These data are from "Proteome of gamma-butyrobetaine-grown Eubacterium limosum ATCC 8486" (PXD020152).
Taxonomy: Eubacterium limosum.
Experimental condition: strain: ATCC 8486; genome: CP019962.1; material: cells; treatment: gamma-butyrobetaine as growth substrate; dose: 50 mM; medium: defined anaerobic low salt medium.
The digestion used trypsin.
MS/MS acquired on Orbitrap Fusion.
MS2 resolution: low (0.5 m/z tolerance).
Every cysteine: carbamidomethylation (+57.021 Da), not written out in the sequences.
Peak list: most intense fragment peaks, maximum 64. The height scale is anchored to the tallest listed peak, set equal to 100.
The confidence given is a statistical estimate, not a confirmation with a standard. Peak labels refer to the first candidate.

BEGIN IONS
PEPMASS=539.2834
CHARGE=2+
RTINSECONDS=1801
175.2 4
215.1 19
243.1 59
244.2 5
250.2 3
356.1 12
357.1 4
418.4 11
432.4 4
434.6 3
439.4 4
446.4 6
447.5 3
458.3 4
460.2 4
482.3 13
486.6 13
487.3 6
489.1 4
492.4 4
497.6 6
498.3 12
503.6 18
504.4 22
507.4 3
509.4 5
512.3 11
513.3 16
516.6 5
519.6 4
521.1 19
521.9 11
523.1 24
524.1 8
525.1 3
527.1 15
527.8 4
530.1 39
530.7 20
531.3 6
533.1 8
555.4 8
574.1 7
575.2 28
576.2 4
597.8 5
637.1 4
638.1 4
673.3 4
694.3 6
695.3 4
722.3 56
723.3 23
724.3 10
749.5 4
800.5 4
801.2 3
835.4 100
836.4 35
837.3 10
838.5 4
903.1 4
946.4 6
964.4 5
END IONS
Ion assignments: 175.2 [y1 +R], 460.2 [y4 +DAV], 575.2 [y5 +D], 722.3 [y6 +F], 835.4 [y7 +I], 418.4 [y7^2], 964.4 [y8 +E], 243.1 [b2 +IE], 356.1 [b3 +I], 946.4 [y8-H2O], 215.1 [a2], 530.1 [parent-H2O^2], 357.1 [b3 M+1], 576.2 [y5 M+1], 723.3 [y6 M+1], 836.4 [y7 M+1]
Potential peptides:
- IEIFDDAVR, high
Mods: none
Intensity explained: 52%
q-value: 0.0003
Order taken from the database: D6-V8